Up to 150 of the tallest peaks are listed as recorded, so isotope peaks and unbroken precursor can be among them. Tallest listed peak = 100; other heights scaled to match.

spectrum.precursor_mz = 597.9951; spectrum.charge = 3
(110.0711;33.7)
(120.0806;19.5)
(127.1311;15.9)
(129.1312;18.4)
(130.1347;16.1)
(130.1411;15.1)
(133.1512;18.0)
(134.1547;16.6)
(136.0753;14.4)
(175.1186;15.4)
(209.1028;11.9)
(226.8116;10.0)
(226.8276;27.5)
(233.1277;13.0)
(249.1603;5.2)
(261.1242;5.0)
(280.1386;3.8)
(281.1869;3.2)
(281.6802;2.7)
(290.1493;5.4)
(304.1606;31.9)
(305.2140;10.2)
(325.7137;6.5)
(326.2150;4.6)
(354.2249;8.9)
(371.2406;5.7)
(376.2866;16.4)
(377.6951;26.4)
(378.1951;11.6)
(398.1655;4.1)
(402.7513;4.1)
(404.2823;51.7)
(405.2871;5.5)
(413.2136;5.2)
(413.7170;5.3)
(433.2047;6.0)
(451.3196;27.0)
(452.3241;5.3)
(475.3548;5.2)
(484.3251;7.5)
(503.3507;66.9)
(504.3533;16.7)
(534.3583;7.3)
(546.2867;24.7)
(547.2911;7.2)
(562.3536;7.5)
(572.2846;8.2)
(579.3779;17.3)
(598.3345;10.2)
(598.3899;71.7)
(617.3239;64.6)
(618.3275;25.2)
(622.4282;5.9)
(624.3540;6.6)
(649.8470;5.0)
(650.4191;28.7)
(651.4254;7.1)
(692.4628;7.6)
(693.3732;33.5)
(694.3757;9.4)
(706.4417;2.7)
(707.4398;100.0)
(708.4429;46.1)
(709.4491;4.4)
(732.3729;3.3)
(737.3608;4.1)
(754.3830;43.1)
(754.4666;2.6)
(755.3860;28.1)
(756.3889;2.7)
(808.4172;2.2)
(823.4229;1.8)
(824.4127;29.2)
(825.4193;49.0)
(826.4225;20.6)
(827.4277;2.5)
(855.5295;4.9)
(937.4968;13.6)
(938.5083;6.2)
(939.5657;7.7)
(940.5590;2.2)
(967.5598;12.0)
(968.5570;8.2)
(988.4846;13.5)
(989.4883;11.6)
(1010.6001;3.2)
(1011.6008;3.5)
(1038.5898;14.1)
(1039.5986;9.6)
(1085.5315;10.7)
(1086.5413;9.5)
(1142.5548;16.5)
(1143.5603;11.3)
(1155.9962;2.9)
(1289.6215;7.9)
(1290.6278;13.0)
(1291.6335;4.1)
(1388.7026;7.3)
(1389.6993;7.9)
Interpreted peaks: 175.12 (y1 +R), 304.16 (y2 +E), 433.20 (y3 +E), 546.29 (y4 +L), 617.32 (y5 +A), 754.38 (y6 +H), 377.70 (y6^2), 825.42 (y7 +A), 413.21 (y7^2), 988.48 (y8 +Y), 1085.53 (y9 +P), 1142.55 (y10 +G), 1289.62 (y11 +F), 1388.70 (y12 +V), 404.28 (b1 +[TMTpro]-V), 503.35 (b2 +V), 650.42 (b3 +F), 707.44 (b4 +G), 967.56 (b6 +PY), 1038.59 (b7 +A), 737.36 (y6-17), 376.29 (a1), 475.35 (a2), 622.43 (a3), 939.57 (a6), 1010.60 (a7), 209.10 (internal AH), 233.13 (internal PY-28), 261.12 (internal PY), 280.14 (internal AHA), 110.07 (imm(H)), 120.08 (imm(F)), 136.08 (imm(Y)), 305.21 (intact tag), 127.13 (tag reporter), 129.13 (tag reporter), 130.13 (tag reporter), 130.14 (tag reporter), 133.15 (tag reporter), 134.15 (tag reporter), 378.20 (y6^2 13C), 405.29 (b1 13C), 413.72 (y7^2 13C), 504.35 (b2 13C), 547.29 (y4 13C), 618.33 (y5 13C), 651.43 (b3 13C), 708.44 (b4 13C), 709.45 (b4 13C2), 755.39 (y6 13C), 756.39 (y6 13C2), 826.42 (y7 13C), 827.43 (y7 13C2), 968.56 (b6 13C), 989.49 (y8 13C), 1011.60 (a7 13C), 1039.60 (b7 13C), 1086.54 (y9 13C), 1143.56 (y10 13C), 1389.70 (y12 13C)
Proposed sequence: [TMTpro]-VVFGPYAHALEER (99%)
Modifications: a TMTpro tag on the N-terminus
Monoisotopic mass: 1790.9640 Da
Precursor error: -0.3 ppm
Explained intensity: 73%
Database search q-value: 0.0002
Measured neutral mass: 1790.963 Da
Residues the ladder does not order: none
Another precursor seems to contribute: [TMTpro]-TSAEMLYLQK[TMTpro]/3 at m/z 598.01, with 451.32 (y1), 579.38 (y2), 692.46 (y3), 693.37 (b4), 824.41 (b5), 855.53 (y4), 937.50 (b6)

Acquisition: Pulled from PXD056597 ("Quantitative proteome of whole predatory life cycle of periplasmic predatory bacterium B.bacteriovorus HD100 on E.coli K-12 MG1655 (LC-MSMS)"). This one is from Bdellovibrio bacteriovorus HD100. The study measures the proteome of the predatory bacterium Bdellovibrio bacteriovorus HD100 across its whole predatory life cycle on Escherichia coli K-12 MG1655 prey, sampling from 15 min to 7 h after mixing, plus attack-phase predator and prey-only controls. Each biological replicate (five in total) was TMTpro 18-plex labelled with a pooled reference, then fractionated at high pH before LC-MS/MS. Recorded for this sample: strain: HD100 and K-12 MG1655; material: cell pellet; genotype: wild type; medium: Ca/HEPES buffer. Peptides were produced with trypsin as the protease. Measurements were performed with Orbitrap Fusion Lumos as the instrument.